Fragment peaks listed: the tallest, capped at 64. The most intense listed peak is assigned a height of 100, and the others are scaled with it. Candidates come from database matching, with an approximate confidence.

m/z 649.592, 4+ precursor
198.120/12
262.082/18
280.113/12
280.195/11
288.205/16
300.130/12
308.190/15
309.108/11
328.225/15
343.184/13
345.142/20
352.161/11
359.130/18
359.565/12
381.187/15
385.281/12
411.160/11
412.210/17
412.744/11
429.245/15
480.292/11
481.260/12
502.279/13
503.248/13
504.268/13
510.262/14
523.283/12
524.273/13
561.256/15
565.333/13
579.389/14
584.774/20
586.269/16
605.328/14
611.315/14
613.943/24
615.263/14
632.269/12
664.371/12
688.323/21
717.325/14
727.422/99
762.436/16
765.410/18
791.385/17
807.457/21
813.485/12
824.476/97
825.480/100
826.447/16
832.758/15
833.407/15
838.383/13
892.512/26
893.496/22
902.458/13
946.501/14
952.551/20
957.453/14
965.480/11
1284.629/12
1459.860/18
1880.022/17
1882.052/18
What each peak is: 288.205 -> y2 | 727.422 -> y6 | 824.476 -> y7 | 412.744 -> y7++ | 1880.022 -> y16 | 262.082 -> b2 | 807.457 -> y7-NH3 | 561.256 -> b5-H2O | 503.248 -> b9-H2O++ | 345.142 -> int TEN | 825.480 -> y7 iso1
Peptide: TC(cam)FVAHPPIITENYKPPWVGLR [toss-up]
Neutral mass: 2594.339 Da

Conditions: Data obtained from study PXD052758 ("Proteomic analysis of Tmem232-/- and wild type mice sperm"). In terms of species, the sample is from Mus musculus. The peptides result from digestion with trypsin. Analysis was carried out on timsTOF Pro. Multiply charged fragments may be listed at their singly charged m/z, since the data were charge-deconvoluted.